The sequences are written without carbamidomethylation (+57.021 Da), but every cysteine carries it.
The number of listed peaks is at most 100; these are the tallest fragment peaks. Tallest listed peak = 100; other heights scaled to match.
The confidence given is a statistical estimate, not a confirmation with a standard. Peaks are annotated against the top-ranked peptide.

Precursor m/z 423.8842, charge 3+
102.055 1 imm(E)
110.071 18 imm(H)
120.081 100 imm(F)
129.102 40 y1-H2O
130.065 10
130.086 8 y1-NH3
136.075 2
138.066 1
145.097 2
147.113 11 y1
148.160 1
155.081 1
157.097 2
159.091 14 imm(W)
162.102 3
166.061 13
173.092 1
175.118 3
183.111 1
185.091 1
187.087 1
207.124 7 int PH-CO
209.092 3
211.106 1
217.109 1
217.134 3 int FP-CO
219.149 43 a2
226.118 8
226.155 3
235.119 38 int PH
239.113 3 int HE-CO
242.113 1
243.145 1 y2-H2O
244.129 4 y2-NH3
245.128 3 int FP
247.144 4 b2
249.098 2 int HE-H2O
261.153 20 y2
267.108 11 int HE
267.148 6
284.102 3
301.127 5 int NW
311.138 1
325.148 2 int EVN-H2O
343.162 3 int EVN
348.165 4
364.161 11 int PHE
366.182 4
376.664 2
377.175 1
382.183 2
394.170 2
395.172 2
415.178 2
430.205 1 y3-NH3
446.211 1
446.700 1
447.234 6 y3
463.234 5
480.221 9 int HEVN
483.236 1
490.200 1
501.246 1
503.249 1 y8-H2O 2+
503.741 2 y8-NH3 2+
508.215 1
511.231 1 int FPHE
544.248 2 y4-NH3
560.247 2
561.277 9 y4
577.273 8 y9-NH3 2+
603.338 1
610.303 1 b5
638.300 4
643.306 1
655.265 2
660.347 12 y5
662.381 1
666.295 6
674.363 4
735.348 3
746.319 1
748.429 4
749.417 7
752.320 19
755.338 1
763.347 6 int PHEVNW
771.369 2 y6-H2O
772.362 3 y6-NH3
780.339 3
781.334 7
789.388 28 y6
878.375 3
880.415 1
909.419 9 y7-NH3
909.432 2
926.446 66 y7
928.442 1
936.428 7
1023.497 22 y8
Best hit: VFPHEVNWNK (high, 99%)
Formula: C60H84N16O15
Calculated mass: 1268.6302 Da
Precursor mass error: +0.4 ppm
Bonds covered: 8 of 9
Measured neutral mass: 1268.631 Da

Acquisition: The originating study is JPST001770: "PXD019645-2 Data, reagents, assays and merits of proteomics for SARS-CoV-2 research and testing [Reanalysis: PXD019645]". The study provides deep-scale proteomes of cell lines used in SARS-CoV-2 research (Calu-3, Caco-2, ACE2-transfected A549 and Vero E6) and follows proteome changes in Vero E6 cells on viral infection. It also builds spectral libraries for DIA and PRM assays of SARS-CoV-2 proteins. Digestion enzyme: trypsin. The mass spectrometer used for acquisition was Orbitrap Fusion Lumos.